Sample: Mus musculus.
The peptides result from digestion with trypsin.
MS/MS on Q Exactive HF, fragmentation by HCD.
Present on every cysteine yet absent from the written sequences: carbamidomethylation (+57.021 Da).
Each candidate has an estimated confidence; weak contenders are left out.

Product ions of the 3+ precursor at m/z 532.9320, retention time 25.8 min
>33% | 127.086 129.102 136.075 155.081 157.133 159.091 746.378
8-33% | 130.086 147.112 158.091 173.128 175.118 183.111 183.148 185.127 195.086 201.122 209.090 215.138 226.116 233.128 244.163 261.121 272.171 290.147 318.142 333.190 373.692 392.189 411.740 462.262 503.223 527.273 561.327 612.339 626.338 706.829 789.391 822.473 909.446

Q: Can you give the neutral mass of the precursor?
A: The calculation (m/z − 1.00728) × 3 returns 1595.774 Da.

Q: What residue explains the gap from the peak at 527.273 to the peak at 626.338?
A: Gap of 99.065 observed, consistent with residue mass 99.068 for valine (V).

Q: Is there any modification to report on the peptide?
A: None.

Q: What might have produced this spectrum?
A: ALNKEDHYVGHWK
P(correct): 99%

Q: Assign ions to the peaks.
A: 136.08 -> imm. Y; 157.13 -> a2; 129.10 -> y1-H2O; 159.09 -> imm. W; 147.11 -> y1; 333.19 -> y2; 130.09 -> y1-NH3; 185.13 -> b2; 626.34 -> y5; 527.27 -> y4; 706.83 -> y11++; 789.39 -> y6

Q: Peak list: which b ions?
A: b2.

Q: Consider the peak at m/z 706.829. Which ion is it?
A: m/z 706.829 represents y11++, namely the last 11 residues (NKEDHYVGHWK), charge 2+.

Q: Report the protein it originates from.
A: Alsin (Als2, Q920R0), residues 1087 to 1099.